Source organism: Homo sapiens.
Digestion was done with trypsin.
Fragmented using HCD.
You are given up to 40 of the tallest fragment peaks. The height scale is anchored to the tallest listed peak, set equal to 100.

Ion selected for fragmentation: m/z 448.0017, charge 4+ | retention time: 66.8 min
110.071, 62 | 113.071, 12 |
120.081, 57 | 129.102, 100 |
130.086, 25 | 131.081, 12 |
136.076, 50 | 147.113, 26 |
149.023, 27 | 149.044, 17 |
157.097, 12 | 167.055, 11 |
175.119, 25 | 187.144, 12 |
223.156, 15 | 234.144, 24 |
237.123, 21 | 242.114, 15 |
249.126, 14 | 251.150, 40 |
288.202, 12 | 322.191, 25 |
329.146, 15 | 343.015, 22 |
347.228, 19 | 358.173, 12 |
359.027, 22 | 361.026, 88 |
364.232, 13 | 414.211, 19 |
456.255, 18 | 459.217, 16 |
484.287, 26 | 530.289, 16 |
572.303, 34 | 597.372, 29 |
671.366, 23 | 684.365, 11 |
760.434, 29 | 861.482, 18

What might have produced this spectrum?
LTKNDVVGTTYLHLSK
Confidence: confident
Lower-ranked matches: nothing close

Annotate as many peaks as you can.
129.10: y1-H2O, 110.07: imm(H), 136.08: imm(Y), 572.30: b5, 760.43: y6, 597.37: y5, 147.11: y1, 484.29: y4, 130.09: y1-NH3, 234.14: y2, 671.37: b6, 347.23: y3, 414.21: internal YLH, 861.48: y7, 459.22: internal TKND, 329.15: internal NDV, 364.23: internal LHL, 358.17: internal KND, 187.14: a2

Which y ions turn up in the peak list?
y1, y2, y3, y4, y5, y6 and y7.

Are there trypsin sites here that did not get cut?
1 skipped, after K3.

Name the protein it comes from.
Myoferlin (MYOF, Q9NZM1), residues 448 to 463.